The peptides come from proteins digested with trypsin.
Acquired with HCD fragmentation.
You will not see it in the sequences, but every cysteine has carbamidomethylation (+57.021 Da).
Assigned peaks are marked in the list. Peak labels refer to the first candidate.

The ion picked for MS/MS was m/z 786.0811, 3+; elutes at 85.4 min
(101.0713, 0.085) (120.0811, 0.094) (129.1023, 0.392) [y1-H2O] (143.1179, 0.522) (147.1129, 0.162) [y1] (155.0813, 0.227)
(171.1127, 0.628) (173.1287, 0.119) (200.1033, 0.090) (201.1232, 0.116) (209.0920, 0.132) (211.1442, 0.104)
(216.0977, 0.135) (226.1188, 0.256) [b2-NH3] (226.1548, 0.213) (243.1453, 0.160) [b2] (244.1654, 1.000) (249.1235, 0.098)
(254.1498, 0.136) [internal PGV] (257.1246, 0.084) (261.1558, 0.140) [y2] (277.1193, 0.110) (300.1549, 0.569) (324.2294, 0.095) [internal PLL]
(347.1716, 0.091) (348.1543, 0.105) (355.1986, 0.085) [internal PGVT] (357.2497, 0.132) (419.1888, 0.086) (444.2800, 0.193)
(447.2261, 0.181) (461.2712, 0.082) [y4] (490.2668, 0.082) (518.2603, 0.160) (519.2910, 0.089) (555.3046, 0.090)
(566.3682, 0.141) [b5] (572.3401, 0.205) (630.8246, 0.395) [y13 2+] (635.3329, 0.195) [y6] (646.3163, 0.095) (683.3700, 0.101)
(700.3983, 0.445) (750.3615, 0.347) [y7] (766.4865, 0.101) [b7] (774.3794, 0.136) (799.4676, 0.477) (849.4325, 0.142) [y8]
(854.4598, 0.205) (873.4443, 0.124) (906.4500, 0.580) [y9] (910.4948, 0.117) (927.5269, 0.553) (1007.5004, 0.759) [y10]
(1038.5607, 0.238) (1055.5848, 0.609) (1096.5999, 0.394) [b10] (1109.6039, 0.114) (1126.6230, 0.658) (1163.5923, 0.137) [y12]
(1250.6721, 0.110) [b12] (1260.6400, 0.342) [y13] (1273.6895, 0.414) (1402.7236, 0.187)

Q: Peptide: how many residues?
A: Its length is 23 residues.

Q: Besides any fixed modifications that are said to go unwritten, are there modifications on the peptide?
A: No, nothing to report.

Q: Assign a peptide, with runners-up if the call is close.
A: NKPLLSINTDPGVTGVDSSSLNK
Assignment confidence: 0.99

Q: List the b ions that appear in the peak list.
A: b2, b5, b7, b10 and b12.